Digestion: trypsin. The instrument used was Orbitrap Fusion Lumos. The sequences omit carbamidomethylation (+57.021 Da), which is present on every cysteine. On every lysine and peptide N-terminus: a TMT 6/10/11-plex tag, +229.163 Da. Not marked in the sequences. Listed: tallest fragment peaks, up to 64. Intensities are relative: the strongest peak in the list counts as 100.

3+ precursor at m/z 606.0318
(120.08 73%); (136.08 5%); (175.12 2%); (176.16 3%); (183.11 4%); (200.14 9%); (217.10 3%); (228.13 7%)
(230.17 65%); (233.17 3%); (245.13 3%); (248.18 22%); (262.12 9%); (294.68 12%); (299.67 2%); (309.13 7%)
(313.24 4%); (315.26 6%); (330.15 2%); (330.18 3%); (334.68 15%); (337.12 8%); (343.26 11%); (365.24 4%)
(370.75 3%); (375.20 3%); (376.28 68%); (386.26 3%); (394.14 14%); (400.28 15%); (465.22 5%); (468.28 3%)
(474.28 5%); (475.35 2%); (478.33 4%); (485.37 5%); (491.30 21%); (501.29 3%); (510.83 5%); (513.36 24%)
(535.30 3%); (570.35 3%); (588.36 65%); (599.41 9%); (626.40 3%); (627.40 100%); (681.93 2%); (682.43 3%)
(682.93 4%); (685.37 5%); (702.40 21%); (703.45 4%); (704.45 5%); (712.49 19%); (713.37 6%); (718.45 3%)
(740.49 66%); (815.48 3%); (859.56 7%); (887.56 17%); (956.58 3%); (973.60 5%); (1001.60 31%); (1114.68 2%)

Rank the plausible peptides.
IGLNLFNINPDK (secure, 99%)

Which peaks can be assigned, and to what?
immonium F 120.08
internal LN-CO 200.14
internal LN 228.13
intact tag 230.17
internal FN 262.12
y3++ 294.68
a1 315.26
b1 343.26
internal NLF 375.20
y1 376.28
b2 400.28
y2-NH3 474.28
a3 485.37
y2 491.30
b3 513.36
y3-H2O 570.35
y3 588.36
a4 599.41
b4 627.40
y4-NH3 685.37
y4 702.40
a5 712.49
b5 740.49
y5 815.48
a6 859.56
b6 887.56
a7 973.60
b7 1001.60
b8 1114.68